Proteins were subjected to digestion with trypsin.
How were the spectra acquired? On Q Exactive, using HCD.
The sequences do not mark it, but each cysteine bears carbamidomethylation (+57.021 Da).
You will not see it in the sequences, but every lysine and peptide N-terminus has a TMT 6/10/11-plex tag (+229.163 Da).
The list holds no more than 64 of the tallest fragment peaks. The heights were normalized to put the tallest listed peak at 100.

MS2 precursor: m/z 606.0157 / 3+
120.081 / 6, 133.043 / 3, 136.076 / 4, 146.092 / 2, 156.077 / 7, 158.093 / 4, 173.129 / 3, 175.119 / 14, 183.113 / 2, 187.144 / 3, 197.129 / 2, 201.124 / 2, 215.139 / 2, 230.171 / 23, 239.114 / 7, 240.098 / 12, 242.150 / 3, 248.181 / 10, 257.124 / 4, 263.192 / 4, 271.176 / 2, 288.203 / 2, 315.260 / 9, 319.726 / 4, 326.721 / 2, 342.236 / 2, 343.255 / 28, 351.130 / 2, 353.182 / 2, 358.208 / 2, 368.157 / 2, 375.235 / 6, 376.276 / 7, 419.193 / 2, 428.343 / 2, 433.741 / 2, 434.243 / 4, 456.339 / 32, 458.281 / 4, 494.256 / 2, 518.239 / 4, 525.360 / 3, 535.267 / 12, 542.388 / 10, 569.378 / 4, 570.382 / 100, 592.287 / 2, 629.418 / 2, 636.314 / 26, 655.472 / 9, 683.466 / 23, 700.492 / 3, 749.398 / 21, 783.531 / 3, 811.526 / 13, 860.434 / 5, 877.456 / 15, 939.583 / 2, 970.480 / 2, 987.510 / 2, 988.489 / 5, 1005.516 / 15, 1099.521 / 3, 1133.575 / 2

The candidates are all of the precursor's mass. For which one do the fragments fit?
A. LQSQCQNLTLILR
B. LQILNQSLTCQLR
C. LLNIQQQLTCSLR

Pick C, LLNIQQQLTCSLR.

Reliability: 0.99
Assignments:
m/z 133.043: Imm-C(cam)
m/z 158.093: y1-NH3
m/z 173.129: internal-SL-CO
m/z 175.119: y1
m/z 183.113: internal-SL-H2O
m/z 187.144: internal-LT-CO
m/z 197.129: internal-LT-H2O
m/z 201.124: internal-SL
m/z 215.139: internal-LT
m/z 230.171: tag ion
m/z 242.150: internal-IQ
m/z 257.124: internal-QQ
m/z 271.176: y2-NH3
m/z 288.203: y2
m/z 315.260: a1
m/z 343.255: b1
m/z 358.208: y3-NH3
m/z 375.235: y3
m/z 428.343: a2
m/z 456.339: b2
m/z 494.256: y8-H2O^2
m/z 518.239: y4-NH3
m/z 535.267: y4
m/z 542.388: a3
m/z 570.382: b3
m/z 636.314: y5
m/z 655.472: a4
m/z 683.466: b4
m/z 749.398: y6
m/z 783.531: a5
m/z 811.526: b5
m/z 860.434: y7-NH3
m/z 877.456: y7
m/z 939.583: b6
m/z 987.510: y8-H2O
m/z 988.489: y8-NH3
m/z 1005.516: y8
m/z 1133.575: y9